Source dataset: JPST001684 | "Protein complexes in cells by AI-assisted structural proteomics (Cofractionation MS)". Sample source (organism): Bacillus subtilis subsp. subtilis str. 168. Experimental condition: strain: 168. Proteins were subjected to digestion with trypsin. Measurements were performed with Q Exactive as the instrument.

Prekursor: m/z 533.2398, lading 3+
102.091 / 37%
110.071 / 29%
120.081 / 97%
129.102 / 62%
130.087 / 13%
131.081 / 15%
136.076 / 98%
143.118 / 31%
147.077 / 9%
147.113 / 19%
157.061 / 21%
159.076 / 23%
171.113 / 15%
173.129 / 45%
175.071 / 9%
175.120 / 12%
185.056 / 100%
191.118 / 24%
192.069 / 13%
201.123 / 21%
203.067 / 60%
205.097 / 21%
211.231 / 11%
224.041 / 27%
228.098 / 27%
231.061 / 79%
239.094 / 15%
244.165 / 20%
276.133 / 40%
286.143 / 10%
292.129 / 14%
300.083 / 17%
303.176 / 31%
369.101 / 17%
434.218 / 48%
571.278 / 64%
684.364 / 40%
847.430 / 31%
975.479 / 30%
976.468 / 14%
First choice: DDSSAFGAYLHMGGR[+14.0157], weak
Observed mass: 1596.698 Da
Peak annotations:
110.071 → imm H
120.081 → imm F
131.081 → internal-SA-CO
136.076 → imm Y
147.077 → internal-SS-CO
157.061 → internal-SS-H2O
159.076 → internal-SA
175.071 → internal-SS
203.067 → a2
205.097 → internal-FG
231.061 → b2
276.133 → internal-AFG
286.143 → y5^2
292.129 → internal-GAY
300.083 → b3-H2O
303.176 → y3
434.218 → y4
571.278 → y5
684.364 → y6
847.430 → y7
975.479 → y9